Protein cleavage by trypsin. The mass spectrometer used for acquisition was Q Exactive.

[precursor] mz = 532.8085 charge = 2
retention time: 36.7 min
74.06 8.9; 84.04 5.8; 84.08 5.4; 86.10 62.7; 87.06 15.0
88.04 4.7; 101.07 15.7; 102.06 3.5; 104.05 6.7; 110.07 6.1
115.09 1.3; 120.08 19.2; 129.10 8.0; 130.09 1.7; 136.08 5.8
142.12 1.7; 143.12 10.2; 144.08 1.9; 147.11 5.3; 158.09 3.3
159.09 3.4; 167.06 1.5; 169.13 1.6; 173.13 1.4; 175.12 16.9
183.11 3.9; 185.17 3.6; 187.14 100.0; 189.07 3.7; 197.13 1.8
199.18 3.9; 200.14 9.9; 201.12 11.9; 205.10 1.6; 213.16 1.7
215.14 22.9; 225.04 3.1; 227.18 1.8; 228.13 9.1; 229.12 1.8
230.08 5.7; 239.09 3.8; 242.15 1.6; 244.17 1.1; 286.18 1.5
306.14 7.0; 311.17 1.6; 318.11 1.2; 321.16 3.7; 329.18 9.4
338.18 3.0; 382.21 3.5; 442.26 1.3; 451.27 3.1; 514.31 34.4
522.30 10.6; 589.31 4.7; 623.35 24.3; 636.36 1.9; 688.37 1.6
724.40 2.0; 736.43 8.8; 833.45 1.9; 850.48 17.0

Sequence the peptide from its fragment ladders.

The precursor is at m/z 532.8085, its charge is 2+, and its neutral mass is 1063.602 Da.

Reading the y ions from the C-terminus, with water plus a proton (19.018) as the start:
y1 175.12: +156.10 = R
y2 338.18: +163.06 = Y
y3 451.27: +113.09 = L/I
y4 522.30: +71.03 = A
y5 623.35: +101.05 = T
y6 736.43: +113.08 = L/I
y7 850.48: +114.05 = N
Intact peptide (MH+) less the final y ion: 214.13 = a gap that fits L/I + T (order open)

For the b series, read from the N-terminus and start from a proton (1.007):
b2 215.14: +214.13 = a gap that fits L/I + T (order open)
b3 329.18: +114.04 = N
b4 442.26: +113.08 = L/I

These singly charged ions give only part of the sequence: {214.13}NLTALYR. L is written for L/I.

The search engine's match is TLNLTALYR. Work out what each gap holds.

- TL: calculated 214.132, observed 214.13
Whole peptide: calculated 1063.603 Da, measured 1063.602.

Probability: 99%
Fragment assignments: {"175.12": "y1", "338.18": "y2", "451.27": "y3", "522.30": "y4", "623.35": "y5", "736.43": "y6", "850.48": "y7", "215.14": "b2", "329.18": "b3", "442.26": "b4", "158.09": "y1-NH3", "321.16": "y2-NH3", "833.45": "y7-NH3", "197.13": "b2-H2O", "311.17": "b3-H2O", "74.06": "a1", "187.14": "a2", "200.14": "internal-LN-CO", "228.13": "internal-LN", "286.18": "internal-LTA", "86.10": "imm. L/I", "87.06": "imm. N", "136.08": "imm. Y"}